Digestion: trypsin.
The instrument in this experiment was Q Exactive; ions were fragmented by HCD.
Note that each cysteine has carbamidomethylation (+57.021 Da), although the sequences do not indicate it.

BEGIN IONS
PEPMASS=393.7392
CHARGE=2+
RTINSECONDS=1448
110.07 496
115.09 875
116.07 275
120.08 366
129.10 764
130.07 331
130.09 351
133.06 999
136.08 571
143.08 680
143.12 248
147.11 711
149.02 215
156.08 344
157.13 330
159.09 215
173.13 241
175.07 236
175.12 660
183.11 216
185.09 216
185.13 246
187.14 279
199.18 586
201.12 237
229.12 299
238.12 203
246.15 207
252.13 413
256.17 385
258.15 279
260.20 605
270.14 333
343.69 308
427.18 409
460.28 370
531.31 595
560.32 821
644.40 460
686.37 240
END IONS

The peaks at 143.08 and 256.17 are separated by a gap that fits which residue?
The residue mass of leucine or isoleucine (L/I) is 113.08, which matches the gap of 113.09.

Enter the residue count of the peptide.
Residues: 8.

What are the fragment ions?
[(115.09, "a2"), (129.10, "y1-H2O"), (130.09, "y1-NH3"), (143.08, "b2"), (147.11, "y1"), (256.17, "b3"), (258.15, "y2-H2O"), (460.28, "y4"), (531.31, "y5"), (644.40, "y6")]

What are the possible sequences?
AALAALEK
P(correct): 98%
Runners-up: none